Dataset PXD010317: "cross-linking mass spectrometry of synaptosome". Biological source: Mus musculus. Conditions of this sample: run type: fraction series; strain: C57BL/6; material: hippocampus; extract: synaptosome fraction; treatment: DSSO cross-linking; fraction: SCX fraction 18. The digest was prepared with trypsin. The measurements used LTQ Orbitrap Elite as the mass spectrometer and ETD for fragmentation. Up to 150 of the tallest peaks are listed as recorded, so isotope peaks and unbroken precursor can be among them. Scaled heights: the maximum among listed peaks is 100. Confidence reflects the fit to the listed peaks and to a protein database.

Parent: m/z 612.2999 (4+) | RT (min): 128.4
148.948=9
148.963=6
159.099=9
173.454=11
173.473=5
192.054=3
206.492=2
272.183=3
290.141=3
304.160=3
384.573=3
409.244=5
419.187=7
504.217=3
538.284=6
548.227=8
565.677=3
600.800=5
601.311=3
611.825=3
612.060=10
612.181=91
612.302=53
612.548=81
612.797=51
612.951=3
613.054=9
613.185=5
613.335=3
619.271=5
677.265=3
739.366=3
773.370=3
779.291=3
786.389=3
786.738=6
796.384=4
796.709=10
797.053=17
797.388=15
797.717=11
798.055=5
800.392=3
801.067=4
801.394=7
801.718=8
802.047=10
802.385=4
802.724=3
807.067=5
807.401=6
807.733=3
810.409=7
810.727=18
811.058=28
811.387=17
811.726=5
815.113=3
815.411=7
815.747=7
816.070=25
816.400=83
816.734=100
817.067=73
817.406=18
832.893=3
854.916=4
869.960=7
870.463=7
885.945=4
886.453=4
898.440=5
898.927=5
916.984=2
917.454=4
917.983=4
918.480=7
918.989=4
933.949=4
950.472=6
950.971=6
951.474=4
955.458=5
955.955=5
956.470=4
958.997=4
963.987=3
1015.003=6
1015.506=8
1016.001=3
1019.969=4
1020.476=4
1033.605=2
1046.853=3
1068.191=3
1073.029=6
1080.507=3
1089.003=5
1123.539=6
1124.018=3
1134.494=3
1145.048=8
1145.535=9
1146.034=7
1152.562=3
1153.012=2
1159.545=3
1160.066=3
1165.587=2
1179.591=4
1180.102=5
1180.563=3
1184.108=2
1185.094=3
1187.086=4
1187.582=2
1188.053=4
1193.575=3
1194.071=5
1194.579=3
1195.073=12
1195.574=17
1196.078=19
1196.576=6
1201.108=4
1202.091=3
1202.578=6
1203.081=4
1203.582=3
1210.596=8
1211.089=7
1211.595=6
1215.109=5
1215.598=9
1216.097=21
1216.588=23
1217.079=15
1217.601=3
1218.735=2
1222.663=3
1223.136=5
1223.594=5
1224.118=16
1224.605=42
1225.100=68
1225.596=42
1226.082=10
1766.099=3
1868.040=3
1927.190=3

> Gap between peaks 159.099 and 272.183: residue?
The peaks are 113.084 apart, matching leucine or isoleucine (L/I) with residue mass 113.084.

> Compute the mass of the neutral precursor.
Subtract 1.00728 from the m/z and multiply the result by 4: 2445.170 Da.

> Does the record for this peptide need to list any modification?
Yes, the peptide bears carbamidomethylation on C8.

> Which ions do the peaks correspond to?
[(159.10, "z1"), (272.18, "z2"), (409.24, "z3"), (538.28, "z4"), (739.37, "z6"), (600.80, "z10++"), (950.47, "z16++"), (1015.00, "z17++"), (1187.09, "z21++"), (304.16, "c4"), (419.19, "c5"), (548.23, "c6"), (619.27, "c7"), (779.29, "c8"), (1134.49, "c11"), (854.92, "c16++"), (898.44, "c17++"), (955.46, "c18++"), (1019.97, "c19++"), (1145.05, "c21++"), (612.30, "precursor++++"), (1223.59, "precursor++"), (612.55, "precursor++++ 13C"), (612.80, "precursor++++ 13C2"), (950.97, "z16++ 13C"), (951.47, "z16++ 13C2"), (955.96, "c18++ 13C"), (1015.51, "z17++ 13C"), (1016.00, "z17++ 13C2"), (1020.48, "c19++ 13C"), (1187.58, "z21++ 13C")]

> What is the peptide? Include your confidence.
GAGTDEAC[+57.0215]LIEIFASRSNEHIR - very strong

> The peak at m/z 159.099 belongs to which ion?
Assignment for m/z 159.099: z1, i.e. the last residue (R), charge 1+.

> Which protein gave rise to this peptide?
Annexin A11 (Anxa11, P97384), residues 285 to 306.